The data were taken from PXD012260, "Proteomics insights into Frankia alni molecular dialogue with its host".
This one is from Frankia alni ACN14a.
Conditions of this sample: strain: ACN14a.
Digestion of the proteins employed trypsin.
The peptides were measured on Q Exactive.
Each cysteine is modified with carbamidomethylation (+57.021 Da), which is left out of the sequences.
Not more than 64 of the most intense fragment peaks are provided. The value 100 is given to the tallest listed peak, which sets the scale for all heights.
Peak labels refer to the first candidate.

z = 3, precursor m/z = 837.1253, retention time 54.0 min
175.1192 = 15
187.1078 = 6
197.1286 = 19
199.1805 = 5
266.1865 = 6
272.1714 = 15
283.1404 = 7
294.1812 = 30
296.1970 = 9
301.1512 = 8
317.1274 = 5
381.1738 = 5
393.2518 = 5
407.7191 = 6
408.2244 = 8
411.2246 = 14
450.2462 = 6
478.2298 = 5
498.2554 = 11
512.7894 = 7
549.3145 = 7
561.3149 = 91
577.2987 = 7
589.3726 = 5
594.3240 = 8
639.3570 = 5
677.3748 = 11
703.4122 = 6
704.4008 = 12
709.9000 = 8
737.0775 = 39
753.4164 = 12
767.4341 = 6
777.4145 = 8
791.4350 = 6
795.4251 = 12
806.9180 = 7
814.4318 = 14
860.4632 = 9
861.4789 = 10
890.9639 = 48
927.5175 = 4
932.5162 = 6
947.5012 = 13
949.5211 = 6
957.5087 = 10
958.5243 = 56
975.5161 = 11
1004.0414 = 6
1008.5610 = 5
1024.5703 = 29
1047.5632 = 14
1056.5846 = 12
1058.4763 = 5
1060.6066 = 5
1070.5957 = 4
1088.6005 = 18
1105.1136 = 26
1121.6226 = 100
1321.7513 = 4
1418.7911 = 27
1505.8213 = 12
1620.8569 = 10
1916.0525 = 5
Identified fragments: 175.1192: y1, 187.1078: b2, 197.1286: PV internal, 283.1404: b3-18, 294.1812: PPV internal, 296.1970: VPV internal, 301.1512: b3, 381.1738: b4-17, 393.2518: PVPV internal, 407.7191: y7^2, 408.2244: NPPV internal, 411.2246: PVVD internal, 450.2462: y4, 478.2298: b5-17, 498.2554: PVVDS internal, 512.7894: y9^2, 549.3145: y5, 561.3149: y10^2, 577.2987: b6-17, 589.3726: PPVPVV internal, 594.3240: b6, 677.3748: y6, 709.9000: y13^2, 737.0775: y21^3, 753.4164: y14^2, 814.4318: y7, 860.4632: y16^2, 927.5175: y8, 949.5211: y18-18^2, 958.5243: y18^2, 1024.5703: y9, 1056.5846: y20^2, 1105.1136: y21^2, 1121.6226: y10, 1418.7911: y13, 1505.8213: y14, 1620.8569: y15, 1916.0525: y18
Peptide matches: {"VSNPPVPVVDSPSLPPLHQVFGAR": 0.99}
Mods: none | Theoretical neutral mass: 2508.3489 Da | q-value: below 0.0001 | Protein: Thioesterase domain-containing protein (FRAAL3520, Q0RJZ7) | Species: Frankia alni | Precursor neutral mass: 2508.354 Da | Order not shown by the fragments: V1-S2, P5-V6, P7-V8, P12-L14, F21-A23